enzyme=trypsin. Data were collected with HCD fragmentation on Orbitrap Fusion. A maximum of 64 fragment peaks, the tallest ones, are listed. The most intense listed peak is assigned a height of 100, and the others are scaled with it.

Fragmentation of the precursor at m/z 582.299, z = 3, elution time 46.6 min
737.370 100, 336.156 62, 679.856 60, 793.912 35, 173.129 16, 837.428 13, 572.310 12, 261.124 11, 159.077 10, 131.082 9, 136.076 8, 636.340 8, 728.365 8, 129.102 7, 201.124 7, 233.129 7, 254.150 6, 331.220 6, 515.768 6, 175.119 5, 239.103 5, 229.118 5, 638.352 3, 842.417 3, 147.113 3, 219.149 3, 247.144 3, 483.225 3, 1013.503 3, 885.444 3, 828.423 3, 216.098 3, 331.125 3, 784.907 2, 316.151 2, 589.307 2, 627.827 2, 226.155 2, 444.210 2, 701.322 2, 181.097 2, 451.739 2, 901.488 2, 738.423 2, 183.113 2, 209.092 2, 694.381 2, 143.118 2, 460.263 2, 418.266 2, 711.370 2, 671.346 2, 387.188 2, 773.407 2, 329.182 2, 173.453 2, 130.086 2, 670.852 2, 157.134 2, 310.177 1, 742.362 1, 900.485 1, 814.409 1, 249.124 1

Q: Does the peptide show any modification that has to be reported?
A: No reportable modification.

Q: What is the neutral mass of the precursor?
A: Computed: 1743.875 Da. Method: (m/z − 1.00728) × 3.

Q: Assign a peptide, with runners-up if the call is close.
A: ASIDSQIQAIEEERR
ID confidence: confident, 99%
Not ruled out: n/a

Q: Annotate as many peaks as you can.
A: {"y1": 175.12, "y2": 331.22, "y3": 460.26, "y4": 589.31, "y7(2+)": 451.74, "y8(2+)": 515.77, "y9(2+)": 572.31, "y10(2+)": 636.34, "y11(2+)": 679.86, "y12(2+)": 737.37, "y13(2+)": 793.91, "y14(2+)": 837.43, "b2": 159.08, "b4": 387.19, "y5-17": 701.32, "y6-17": 814.41, "y7-17": 885.44, "y8-17": 1013.50, "y10-17(2+)": 627.83, "y11-18(2+)": 670.85, "y11-17(2+)": 671.35, "y12-18(2+)": 728.37, "y13-18(2+)": 784.91, "y14-18(2+)": 828.42, "b3-18": 254.15, "a2": 131.08, "int(SI-28)": 173.13, "int(SI-18)": 183.11, "int(SI)": 201.12, "int(SQ)": 216.10, "int(ID)": 229.12, "int(SID)": 316.15, "int(SQI)": 329.18, "int(DSQ)": 331.13, "int(IDSQ)": 444.21}

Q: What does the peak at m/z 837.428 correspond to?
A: The peak at m/z 837.428 is y14(2+): the last 14 residues (SIDSQIQAIEEERR), charge 2+.

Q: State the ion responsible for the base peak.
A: It is y12(2+) at m/z 737.370: the last 12 residues (DSQIQAIEEERR), charge 2+.

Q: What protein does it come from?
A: C4-type zinc ribbon domain-containing protein (SMUL_2294, A0AA86APM3, Sulfurospirillum multivorans), residues 144 to 158.

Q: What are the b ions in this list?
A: b2 and b4.